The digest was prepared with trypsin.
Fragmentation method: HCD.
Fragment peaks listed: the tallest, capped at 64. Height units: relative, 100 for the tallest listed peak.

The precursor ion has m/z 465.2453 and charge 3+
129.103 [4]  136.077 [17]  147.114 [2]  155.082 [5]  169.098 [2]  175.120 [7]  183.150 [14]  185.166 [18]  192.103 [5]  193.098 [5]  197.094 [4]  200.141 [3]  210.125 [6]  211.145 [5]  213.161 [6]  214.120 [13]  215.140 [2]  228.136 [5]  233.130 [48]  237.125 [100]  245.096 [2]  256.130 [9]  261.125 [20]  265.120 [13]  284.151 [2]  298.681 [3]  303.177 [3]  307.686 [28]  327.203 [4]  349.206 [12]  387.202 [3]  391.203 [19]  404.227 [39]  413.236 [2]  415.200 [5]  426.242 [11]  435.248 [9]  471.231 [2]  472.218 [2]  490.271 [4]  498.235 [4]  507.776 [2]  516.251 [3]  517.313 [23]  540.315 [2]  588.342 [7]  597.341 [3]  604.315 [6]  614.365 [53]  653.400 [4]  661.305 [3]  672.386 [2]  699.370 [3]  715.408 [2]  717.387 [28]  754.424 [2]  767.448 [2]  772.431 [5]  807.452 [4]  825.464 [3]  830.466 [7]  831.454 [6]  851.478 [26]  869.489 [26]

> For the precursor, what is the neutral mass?
The calculation (m/z − 1.00728) × 3 returns 1392.714 Da.

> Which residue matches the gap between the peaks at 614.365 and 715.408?
The spacing comes out at 101.043. That corresponds to threonine (T), residue mass 101.048.

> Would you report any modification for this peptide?
No, there is none to report.

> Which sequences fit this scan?
1. TYPYPGTPITQR, probability 99%

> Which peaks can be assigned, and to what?
136.077,immonium Y
155.082,internal-PG
175.120,y1
183.150,internal-PI-CO
211.145,internal-PI
215.140,internal-IT
233.130,internal-YP-CO
237.125,a2
256.130,internal-PGT
261.125,internal-YP
265.120,b2
298.681,y5-H2O++
303.177,y2
307.686,y5++
349.206,y6-H2O++
387.202,y3-NH3
404.227,y3
415.200,internal-PYPG
426.242,y8-H2O++
435.248,y8++
507.776,y9-H2O++
516.251,internal-PYPGT
517.313,y4
597.341,y5-NH3
614.365,y5
661.305,b6-H2O
715.408,y6
754.424,y7-H2O
772.431,y7
851.478,y8-H2O
869.489,y8

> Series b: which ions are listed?
b2.

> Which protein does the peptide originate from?
F-box only protein 42 (FBXO42, Q6P3S6), residues 108 to 119.

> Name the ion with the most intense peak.
The ion a2 accounts for m/z 237.125: the first 2 residues (TY), charge 1+, minus CO.

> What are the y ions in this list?
y1, y2, y3, y4, y5, y6, y7 and y8.